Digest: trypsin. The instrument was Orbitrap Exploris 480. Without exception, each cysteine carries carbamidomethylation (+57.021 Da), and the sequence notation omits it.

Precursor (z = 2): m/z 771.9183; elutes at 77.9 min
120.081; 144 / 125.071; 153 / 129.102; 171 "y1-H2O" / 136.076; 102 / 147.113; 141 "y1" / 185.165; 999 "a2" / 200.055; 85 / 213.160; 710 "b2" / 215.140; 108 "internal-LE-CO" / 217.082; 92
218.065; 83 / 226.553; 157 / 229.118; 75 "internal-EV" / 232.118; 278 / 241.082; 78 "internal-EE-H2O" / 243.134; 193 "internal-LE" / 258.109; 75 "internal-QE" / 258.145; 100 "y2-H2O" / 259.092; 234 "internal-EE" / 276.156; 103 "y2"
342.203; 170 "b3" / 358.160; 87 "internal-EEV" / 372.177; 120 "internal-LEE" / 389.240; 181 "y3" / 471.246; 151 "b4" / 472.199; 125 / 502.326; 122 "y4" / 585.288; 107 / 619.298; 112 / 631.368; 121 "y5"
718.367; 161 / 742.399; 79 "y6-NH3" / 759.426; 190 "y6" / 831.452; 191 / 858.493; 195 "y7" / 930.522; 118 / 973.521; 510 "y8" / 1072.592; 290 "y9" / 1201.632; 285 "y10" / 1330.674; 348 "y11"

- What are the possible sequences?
  VLEEVDVQEIIEK [firm]